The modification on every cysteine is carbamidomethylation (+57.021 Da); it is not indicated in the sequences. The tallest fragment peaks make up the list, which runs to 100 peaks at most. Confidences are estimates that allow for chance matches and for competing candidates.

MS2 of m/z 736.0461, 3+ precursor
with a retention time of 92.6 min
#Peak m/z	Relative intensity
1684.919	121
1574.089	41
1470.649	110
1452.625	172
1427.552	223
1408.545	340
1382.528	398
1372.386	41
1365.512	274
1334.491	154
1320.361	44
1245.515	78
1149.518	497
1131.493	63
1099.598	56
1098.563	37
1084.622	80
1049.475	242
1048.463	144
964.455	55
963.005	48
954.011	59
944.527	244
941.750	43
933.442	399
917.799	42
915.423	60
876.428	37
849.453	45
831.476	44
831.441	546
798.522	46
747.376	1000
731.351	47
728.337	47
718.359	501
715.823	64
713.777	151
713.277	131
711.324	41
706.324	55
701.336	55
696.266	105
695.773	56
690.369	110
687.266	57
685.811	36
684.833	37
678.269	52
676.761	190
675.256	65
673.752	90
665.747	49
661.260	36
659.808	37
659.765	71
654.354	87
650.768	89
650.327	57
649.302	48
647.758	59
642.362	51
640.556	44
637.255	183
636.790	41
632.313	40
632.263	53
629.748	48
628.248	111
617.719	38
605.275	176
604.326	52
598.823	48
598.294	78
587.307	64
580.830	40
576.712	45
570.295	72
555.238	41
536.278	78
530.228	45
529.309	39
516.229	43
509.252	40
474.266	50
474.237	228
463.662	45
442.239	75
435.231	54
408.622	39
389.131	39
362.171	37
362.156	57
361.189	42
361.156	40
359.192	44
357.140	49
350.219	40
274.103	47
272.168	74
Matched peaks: 272.168: y2, 435.231: y3, 536.278: y4, 650.327: y5, 747.376: y6, 876.428: y7, 933.442: y8, 1048.463: y9, 1149.518: y10, 361.156: b3, 474.237: b4, 605.275: b5, 718.359: b6, 831.441: b7, 944.527: b8, 632.313: y5-H2O, 915.423: y8-H2O, 516.229: y9-NH3^2, 1131.493: y10-H2O, 701.336: b6-NH3, 690.369: a6, 274.103: int TDG, 362.171: int TYP
Peptide: NM[Oxidation]VLMIILLTDGEPNTYPR [probable, 95%]
Molecular formula: C97H160N24O30S2; Monoisotopic mass: 2205.1174 Da; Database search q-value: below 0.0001; Neutral mass: 2205.116 Da; Residues the ladder does not order: N1-V3, P18-R19

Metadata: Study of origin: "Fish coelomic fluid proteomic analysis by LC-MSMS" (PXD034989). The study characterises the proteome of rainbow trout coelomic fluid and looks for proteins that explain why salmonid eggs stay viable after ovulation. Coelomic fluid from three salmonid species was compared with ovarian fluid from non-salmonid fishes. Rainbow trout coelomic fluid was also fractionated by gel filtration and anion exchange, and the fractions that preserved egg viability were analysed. Proteins were cut into peptides with trypsin. Tandem mass spectra were obtained on timsTOF Pro.